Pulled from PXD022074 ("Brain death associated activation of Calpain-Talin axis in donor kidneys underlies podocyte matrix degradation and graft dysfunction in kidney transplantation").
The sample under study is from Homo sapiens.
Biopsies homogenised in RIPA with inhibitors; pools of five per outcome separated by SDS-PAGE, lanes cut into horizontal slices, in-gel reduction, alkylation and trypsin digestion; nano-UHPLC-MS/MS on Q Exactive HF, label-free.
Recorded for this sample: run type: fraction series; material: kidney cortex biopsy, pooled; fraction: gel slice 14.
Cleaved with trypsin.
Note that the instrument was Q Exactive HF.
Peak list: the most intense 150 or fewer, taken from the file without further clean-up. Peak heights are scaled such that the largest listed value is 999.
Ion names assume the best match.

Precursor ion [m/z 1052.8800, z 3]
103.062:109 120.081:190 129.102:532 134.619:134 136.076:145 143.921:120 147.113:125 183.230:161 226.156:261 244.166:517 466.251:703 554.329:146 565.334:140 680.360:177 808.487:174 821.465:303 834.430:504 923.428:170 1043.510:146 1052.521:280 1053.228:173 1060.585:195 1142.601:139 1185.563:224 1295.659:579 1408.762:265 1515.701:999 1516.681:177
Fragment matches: y1 = 147.113, y2 = 244.166, y6 = 680.360, y8 = 834.430, y10 = 1060.585, y15(2+) = 821.465, b7 = 923.428, b9 = 1185.563, b12 = 1515.701, y1-H2O = 129.102, y2-H2O = 226.156, imm(F) = 120.081, imm(Y) = 136.076
Sequence: (+26)-AYLRDFMYVSQDPKDQLLLGPTYATPK (0.25); anything else (0.75)
Precursor neutral mass: 3155.618 Da